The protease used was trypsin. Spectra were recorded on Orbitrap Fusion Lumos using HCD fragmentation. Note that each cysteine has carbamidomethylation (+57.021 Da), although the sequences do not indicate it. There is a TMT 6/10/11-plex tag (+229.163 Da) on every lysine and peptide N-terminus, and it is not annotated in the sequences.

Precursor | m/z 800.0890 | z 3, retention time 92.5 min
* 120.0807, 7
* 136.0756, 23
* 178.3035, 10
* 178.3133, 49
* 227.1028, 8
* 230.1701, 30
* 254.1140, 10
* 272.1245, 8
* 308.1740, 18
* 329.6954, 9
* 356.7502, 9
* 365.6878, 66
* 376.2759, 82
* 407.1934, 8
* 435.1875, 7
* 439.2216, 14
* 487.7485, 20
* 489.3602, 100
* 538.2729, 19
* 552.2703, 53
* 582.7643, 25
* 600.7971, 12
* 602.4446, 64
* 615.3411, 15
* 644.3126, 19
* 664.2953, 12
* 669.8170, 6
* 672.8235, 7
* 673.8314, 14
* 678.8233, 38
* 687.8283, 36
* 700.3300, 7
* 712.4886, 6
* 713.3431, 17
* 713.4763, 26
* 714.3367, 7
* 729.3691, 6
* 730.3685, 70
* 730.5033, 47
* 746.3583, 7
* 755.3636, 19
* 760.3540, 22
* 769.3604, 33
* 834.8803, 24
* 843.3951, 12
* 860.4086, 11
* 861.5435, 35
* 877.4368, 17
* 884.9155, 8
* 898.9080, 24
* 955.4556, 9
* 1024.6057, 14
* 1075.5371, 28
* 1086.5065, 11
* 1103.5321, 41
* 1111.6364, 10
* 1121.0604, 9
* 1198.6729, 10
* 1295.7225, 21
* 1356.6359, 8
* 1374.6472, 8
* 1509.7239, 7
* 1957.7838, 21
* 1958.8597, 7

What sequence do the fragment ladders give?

With m/z 800.0890 and charge 3+, the precursor has a neutral mass of 2397.245 Da.

y series, C-terminal end first, starting from the mass of water plus a proton (19.018):
y1 376.2759: +357.2581 = K(+229.16)
y2 489.3602: +113.0843 = L/I
y3 602.4446: +113.0844 = L/I
y4 730.5033: +128.0587 = Q
y5 861.5435: +131.0402 = M
y6 1024.6057: +163.0622 = Y
y7 1111.6364: +87.0307 = S
y8 1198.6729: +87.0365 = S
y9 1295.7225: +97.0496 = P
From: last y ion; to: whole peptide (MH+); difference: 1102.53 = an unresolved gap

b-ion series, N-terminus onward, starting at 1.007 (a proton):
b 615.3411: +614.3338 = an unresolved gap
b 730.3685: +115.0274 = D
b 877.4368: +147.0683 = F
b 1103.5321: +226.0953 = maybe E + P; order not shown
b 1374.6472: +271.1151 = maybe D + R; order not shown

Partial sequence: {614.3338}DF{226.0953}PSSYMQLLK. Each L may be isoleucine.

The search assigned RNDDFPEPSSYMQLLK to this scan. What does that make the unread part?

614.3338 Da is [TMT6plex]-RND, whose residues add up to 614.334.
226.0953 Da is PE, whose residues add up to 226.095.
Calculated mass 2397.240 Da; observed 2397.245 Da.

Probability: 99%
Annotated peaks:
| m/z | ion |
|---|---|
| 376.2759 | y1 |
| 489.3602 | y2 |
| 602.4446 | y3 |
| 730.5033 | y4 |
| 861.5435 | y5 |
| 1024.6057 | y6 |
| 1111.6364 | y7 |
| 1198.6729 | y8 |
| 1295.7225 | y9 |
| 615.3411 | b3 |
| 308.1740 | b3²⁺ |
| 730.3685 | b4 |
| 365.6878 | b4²⁺ |
| 877.4368 | b5 |
| 439.2216 | b5²⁺ |
| 487.7485 | b6²⁺ |
| 1103.5321 | b7 |
| 552.2703 | b7²⁺ |
| 600.7971 | b8²⁺ |
| 644.3126 | b9²⁺ |
| 1374.6472 | b10 |
| 687.8283 | b10²⁺ |
| 769.3604 | b11²⁺ |
| 834.8803 | b12²⁺ |
| 898.9080 | b13²⁺ |
| 955.4556 | b14²⁺ |
| 712.4886 | y4-H2O |
| 713.4763 | y4-NH3 |
| 713.3431 | b4-NH3 |
| 860.4086 | b5-NH3 |
| 1086.5065 | b7-NH3 |
| 1356.6359 | b10-H2O |
| 678.8233 | b10-H2O²⁺ |
| 760.3540 | b11-H2O²⁺ |
| 1075.5371 | a7 |
| 227.1028 | int(PE) |
| 254.1140 | int(PSS-H2O) |
| 272.1245 | int(PSS) |
| 435.1875 | int(PSSY) |
| 120.0807 | immonium F |
| 136.0756 | immonium Y |
| 230.1701 | tag ion |